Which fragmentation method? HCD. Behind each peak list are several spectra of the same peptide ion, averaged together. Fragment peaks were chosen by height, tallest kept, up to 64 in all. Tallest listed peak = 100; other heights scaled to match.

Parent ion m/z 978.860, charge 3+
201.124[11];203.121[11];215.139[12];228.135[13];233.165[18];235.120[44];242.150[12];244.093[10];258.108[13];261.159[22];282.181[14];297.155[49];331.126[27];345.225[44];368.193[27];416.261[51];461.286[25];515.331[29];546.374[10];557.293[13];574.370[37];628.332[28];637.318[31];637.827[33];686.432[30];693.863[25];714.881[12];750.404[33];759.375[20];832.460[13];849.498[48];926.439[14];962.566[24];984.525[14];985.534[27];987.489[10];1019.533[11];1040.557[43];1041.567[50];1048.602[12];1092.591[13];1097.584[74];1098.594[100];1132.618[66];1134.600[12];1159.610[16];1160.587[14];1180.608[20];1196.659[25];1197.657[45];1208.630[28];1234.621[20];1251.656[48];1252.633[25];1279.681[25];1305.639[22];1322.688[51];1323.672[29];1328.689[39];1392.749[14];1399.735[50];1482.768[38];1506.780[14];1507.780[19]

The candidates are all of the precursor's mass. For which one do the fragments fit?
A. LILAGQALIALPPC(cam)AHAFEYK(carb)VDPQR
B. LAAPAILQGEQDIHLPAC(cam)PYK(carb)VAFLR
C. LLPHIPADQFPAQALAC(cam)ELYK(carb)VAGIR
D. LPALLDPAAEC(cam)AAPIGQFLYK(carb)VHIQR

Candidate C, LLPHIPADQFPAQALAC(cam)ELYK(carb)VAGIR.

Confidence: 99%
Marked peaks: 228.135 (int. VAG) | 242.150 (int. AGI) | 282.181 (int. IPA) | 297.155 (int. PAQ) | 345.225 (y3) | 368.193 (int. PAQA) | 416.261 (y4) | 461.286 (b4) | 515.331 (y5) | 546.374 (a5) | 574.370 (b5) | 686.432 (y6) | 714.881 (b13²⁺) | 750.404 (b14²⁺) | 832.460 (y7-NH3) | 849.498 (y7) | 962.566 (y8) | 985.534 (b9) | 1132.618 (b10) | 1234.621 (y10-NH3) | 1251.656 (y10) | 1322.688 (y11) | 1323.672 (y11 13C) | 1482.768 (b14-NH3)